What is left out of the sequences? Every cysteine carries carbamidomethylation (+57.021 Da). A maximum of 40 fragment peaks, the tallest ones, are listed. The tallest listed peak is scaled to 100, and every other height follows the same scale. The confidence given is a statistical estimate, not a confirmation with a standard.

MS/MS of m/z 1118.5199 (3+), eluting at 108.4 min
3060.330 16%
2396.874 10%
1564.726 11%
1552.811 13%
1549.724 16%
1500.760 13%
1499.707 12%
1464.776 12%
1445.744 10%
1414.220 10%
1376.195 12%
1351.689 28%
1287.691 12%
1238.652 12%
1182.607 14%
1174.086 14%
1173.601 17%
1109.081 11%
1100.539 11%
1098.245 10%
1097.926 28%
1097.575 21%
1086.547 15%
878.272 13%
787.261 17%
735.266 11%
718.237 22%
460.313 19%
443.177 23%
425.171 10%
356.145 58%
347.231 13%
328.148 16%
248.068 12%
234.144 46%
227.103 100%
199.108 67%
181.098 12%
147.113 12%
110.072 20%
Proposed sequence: (+26)-EAESCDCLQGFQLTHSLGGGTGSGM(ox)GTLLISK, long shot, 35%
Observed mass: 3352.538 Da
Labelled peaks:
| m/z | ion |
|---|---|
| 227.103 | b_2 |
| 199.108 | a_2 |
| 356.145 | b_3 |
| 234.144 | y_2 |
| 1351.689 | y_15 |
| 443.177 | b_4 |
| 718.237 | b_6 |
| 110.072 | H immonium |
| 460.313 | y_4 |
| 1173.601 | y_24-NH3++ |
| 328.148 | a_3 |
| 878.272 | b_7 |
| 347.231 | y_3 |
| 1499.707 | y_29++ |
| 147.113 | y_1 |
| 248.068 | internal SC |
| 1287.691 | y_15-CH4SO |
| 1238.652 | y_25++ |
| 1464.776 | y_16 |
| 1109.081 | y_23-H2O++ |
| 425.171 | b_4-H2O |

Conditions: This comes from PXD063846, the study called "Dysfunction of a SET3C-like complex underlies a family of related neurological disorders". The sample was prepared from Mus musculus. Sample conditions: strain: Flp-In T-REx 293; material: cells; genotype: TBLR1 knockout; treatment: bait: wild-type TBLR1-mCherry. Enzymatic digestion was performed using trypsin. Note that fragmentation was by HCD.